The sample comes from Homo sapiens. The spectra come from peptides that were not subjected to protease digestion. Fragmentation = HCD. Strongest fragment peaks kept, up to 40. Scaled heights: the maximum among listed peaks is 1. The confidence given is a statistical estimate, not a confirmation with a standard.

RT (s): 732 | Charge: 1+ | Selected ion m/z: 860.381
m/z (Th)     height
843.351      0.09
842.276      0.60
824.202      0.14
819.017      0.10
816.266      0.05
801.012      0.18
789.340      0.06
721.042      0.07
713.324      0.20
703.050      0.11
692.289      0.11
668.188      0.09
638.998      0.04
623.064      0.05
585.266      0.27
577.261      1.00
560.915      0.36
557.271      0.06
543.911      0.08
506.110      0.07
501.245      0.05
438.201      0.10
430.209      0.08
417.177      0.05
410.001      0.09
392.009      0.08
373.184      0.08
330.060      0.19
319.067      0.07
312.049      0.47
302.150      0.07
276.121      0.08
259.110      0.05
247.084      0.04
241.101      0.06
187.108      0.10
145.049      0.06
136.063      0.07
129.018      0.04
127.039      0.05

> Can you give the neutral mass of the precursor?
Taking the proton mass 1.00728 off the m/z and then multiplying by 1 gives 859.374 Da.

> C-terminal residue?
E, glutamate.

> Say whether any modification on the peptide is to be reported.
No modification to report.

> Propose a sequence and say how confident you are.
APDPGFQE
Probability: 99%
Next best: none found

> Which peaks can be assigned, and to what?
577.261 = y5; 585.266 = b6; 713.324 = b7; 692.289 = y6; 438.201 = b5; 843.351 = prec-NH3; 276.121 = y2; 430.209 = int(PGFQ); 302.150 = int(PGF); 789.340 = y7; 557.271 = a6; 417.177 = int(DPGF)

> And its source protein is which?
Dipeptidyl peptidase 2 (DPP7, Q9UHL4), residues 26 to 33.

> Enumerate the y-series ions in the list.
y2, y5, y6 and y7.